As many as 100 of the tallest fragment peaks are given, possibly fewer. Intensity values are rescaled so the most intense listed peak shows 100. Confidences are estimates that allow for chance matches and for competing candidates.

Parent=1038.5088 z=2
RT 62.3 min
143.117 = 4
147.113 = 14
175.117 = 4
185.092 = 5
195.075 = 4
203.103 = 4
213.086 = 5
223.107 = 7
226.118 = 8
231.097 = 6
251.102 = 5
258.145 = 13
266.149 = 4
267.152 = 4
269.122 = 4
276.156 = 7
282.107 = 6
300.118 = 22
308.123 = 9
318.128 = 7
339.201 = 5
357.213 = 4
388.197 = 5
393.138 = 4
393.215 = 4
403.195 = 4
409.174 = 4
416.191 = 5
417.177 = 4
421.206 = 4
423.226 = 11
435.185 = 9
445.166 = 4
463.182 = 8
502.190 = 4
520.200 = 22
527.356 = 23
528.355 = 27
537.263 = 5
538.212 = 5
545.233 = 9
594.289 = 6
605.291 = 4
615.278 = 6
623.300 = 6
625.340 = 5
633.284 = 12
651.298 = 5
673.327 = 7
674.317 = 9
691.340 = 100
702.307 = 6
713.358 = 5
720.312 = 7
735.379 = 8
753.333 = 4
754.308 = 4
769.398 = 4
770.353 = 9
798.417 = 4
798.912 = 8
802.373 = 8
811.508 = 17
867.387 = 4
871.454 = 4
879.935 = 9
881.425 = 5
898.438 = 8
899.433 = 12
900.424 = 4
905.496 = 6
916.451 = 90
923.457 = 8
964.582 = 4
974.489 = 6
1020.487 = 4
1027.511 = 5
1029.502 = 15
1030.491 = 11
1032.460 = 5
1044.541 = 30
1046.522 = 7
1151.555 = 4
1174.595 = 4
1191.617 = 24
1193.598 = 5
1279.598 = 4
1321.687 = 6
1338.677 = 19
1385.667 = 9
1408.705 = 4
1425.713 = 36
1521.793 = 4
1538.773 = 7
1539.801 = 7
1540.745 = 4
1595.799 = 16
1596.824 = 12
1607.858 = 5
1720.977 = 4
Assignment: ETSYGLSFFKPQPGNFEK (99%)
Monoisotopic mass: 2075.0000 Da; Mass error: +1.5 ppm; Intensity explained: 69%; Bonds covered: 15 of 17; Protein: Sorting and assembly machinery component 50 homolog (Samm50, Q6AXV4); Position in protein: 169-186; Organism: Rattus norvegicus; Precursor neutral mass: 2075.003 Da
Marked peaks: y(1)+ 147.113; y(2)+ 276.156; y(3)+ 423.226; y(4)+ 537.263; y(5)+ 594.289; y(6)+ 691.340; y(8)+ 916.451; y(9)+ 1044.541; y(10)+ 1191.617; y(11)+ 1338.677; y(12)+ 1425.713; y(12)++ 713.358; y(13)+ 1538.773; y(14)+ 1595.799; y(14)++ 798.417; y(15)++ 879.935; y(16)++ 923.457; b(2)+ 231.097; b(3)+ 318.128; b(5)+ 538.212; b(6)+ 651.298; b(9)+ 1032.460; b(12)+ 1385.667; y(2)-H2O+ 258.145; y(6)-H2O+ 673.327; y(6)-NH3+ 674.317; y(7)-NH3+ 802.373; y(8)-H2O+ 898.438; y(8)-NH3+ 899.433; y(9)-NH3+ 1027.511; y(10)-NH3+ 1174.595; y(12)-NH3+ 1408.705; b(2)-H2O+ 213.086; b(3)-H2O+ 300.118; b(4)-H2O+ 463.182; b(5)-H2O+ 520.200; b(6)-H2O+ 633.284; b(7)-H2O+ 720.312; b(8)-H2O+ 867.387; a(2)+ 203.103; a(6)+ 623.300; precursor-H2O++ 1029.502; int SY-CO 223.107; int PQ 226.118; int SY 251.102; int PGN 269.122; int SYG 308.123; int PGNF 416.191; int SYGL 421.206; int PGNFE 545.233; y(14)++ M+1 798.912

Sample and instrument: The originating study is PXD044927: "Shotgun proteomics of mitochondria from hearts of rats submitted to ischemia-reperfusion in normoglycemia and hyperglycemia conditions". The sample is from Rattus norvegicus. Digest: trypsin. Measured on Q Exactive HF.